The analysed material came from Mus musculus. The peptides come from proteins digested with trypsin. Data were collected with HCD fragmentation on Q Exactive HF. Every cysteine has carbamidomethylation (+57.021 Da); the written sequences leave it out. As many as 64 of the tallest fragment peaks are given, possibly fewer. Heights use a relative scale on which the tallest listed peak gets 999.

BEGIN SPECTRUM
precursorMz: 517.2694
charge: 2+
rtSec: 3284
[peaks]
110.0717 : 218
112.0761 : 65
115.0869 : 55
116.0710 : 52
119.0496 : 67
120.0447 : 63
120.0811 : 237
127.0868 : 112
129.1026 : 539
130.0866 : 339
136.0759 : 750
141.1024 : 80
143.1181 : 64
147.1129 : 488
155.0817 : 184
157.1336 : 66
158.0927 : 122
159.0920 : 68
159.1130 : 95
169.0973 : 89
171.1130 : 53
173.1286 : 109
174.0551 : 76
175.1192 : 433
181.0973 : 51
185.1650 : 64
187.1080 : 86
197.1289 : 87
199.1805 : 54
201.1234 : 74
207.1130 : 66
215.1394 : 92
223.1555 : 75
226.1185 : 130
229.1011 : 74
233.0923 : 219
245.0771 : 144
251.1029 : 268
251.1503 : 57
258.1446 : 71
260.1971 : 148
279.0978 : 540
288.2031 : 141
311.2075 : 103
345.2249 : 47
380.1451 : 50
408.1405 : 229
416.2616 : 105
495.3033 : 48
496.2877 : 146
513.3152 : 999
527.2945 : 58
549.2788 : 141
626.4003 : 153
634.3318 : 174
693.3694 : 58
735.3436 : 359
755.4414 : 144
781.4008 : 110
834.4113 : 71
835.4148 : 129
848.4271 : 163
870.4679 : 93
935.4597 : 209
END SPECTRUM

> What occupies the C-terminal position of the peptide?
Arginine (R)

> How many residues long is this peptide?
A total of 9 residues.

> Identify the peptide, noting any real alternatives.
* YDEIPAGLR (very high)

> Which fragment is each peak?
175.12,y1
288.20,y2
345.22,y3
416.26,y4
513.32,y5
626.40,y6
755.44,y7
870.47,y8
279.10,b2
408.14,b3
158.09,y1-NH3
496.29,y5-NH3
251.10,a2
380.15,a3
141.10,internal-PA-CO
143.12,internal-GL-CO
169.10,internal-PA
171.11,internal-GL
226.12,internal-PAG
245.08,internal-DE
136.08,imm(Y)

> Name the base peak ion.
The peak at m/z 513.3152 is assigned to y5, which represents the last 5 residues (PAGLR), charge 1+.